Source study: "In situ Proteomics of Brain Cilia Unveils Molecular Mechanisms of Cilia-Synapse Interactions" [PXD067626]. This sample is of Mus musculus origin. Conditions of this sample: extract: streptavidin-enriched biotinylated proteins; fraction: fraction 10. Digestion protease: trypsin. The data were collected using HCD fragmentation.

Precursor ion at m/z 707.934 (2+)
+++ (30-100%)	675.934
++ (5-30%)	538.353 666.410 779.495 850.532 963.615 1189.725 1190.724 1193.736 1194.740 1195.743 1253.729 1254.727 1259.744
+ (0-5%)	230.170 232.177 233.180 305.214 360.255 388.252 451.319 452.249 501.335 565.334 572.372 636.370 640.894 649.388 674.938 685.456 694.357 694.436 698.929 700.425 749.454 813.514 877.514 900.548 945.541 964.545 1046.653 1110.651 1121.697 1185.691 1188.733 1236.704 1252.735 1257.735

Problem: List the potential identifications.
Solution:
- (+304.21)-M(+15.99)LAIQSK(+304.21) [99%]

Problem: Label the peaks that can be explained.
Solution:
305.214,tag ion
451.319,y1
452.249,b1
501.335,b2-CH4SO
538.353,y2
565.334,b2
572.372,b3-CH4SO
636.370,b3
649.388,y3-NH3
666.410,y3
675.934,prec-CH4SO++
685.456,b4-CH4SO
698.929,prec-H2O++
749.454,b4
779.495,y4
813.514,b5-CH4SO
850.532,y5
877.514,b5
900.548,b6-CH4SO
963.615,y6
964.545,b6

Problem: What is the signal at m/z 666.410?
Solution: The ion observed at m/z 666.410 is y3. It represents the last 3 residues (QSK), charge 1+.

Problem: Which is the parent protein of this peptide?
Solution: Tubulin beta-3 chain (Tubb3, Q9ERD7), residues 330 to 336.